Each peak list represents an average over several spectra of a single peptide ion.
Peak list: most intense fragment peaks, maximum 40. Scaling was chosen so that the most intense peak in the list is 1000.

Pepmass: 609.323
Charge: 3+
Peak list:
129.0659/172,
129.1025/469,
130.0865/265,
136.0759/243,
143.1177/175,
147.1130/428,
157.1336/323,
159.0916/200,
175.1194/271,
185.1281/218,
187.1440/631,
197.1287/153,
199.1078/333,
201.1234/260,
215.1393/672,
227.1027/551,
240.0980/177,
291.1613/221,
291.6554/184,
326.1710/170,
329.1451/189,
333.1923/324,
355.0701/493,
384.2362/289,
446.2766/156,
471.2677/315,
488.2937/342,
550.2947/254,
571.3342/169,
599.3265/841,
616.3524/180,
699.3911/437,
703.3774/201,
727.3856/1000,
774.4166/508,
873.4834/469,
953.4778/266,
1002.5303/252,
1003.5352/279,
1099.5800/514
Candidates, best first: {"RLNSQQPEVAEQLWK": "very high, 99%"}
Elemental formula: C80H128N24O25 | Explained intensity: 68% | Bond coverage: 11 of 14 | Order not shown by the fragments: R1-N3, E11-Q12
Fragment assignments:
y1-H2O+	129.1025
y1-NH3+	130.0865
y1+	147.1130
W immonium	159.0916
internal PE-CO	199.1078
internal PE	227.1027
b5-H2O++	291.1613
b5-NH3++	291.6554
internal PEV	326.1710
internal AEQ	329.1451
y2+	333.1923
b3+	384.2362
y3+	446.2766
b4+	471.2677
y9++	550.2947
a5+	571.3342
b5+	599.3265
a6+	699.3911
y5+	703.3774
b6+	727.3856
y6+	774.4166
y7+	873.4834
b8+	953.4778
y8+	1002.5303
y8+ isotope	1003.5352
y9+	1099.5800

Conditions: The sample originates from Escherichia coli. Tandem mass spectra were obtained by HCD.